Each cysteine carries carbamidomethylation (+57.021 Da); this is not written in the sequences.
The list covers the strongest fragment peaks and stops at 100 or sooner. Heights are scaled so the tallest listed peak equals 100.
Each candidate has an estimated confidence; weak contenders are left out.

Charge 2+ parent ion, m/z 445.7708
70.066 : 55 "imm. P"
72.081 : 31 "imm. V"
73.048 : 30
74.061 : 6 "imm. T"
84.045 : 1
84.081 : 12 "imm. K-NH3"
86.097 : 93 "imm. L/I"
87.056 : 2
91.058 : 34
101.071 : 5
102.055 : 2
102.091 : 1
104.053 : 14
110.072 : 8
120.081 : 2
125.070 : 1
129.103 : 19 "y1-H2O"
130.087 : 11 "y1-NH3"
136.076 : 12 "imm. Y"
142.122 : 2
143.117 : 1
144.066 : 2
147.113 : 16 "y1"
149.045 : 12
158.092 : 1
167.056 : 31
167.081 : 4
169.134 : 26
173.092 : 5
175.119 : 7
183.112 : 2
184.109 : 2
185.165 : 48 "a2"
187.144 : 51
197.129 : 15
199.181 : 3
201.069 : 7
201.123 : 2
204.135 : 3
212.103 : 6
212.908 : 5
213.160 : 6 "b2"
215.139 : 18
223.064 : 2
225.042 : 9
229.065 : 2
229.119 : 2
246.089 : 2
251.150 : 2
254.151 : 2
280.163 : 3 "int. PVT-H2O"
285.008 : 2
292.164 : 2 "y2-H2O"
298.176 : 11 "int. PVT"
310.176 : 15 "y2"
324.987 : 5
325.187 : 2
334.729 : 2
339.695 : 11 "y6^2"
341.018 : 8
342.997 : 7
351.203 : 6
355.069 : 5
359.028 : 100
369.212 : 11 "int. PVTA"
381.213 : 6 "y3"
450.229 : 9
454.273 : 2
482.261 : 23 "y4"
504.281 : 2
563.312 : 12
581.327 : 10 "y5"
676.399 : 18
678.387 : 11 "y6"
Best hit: LVPVTAYK (0.50); or IVPVTAYK (0.50)
I/L variants: identical fragment masses.

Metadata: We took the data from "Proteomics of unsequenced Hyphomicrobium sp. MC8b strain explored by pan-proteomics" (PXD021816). Source species: Hyphomicrobium sp. MC8b. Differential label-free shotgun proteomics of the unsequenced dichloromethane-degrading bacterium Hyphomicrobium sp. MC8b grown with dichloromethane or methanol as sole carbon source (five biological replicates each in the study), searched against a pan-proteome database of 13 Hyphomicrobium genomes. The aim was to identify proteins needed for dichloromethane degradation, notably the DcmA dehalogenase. Protease: trypsin. Tandem mass spectra were obtained on Q Exactive HF.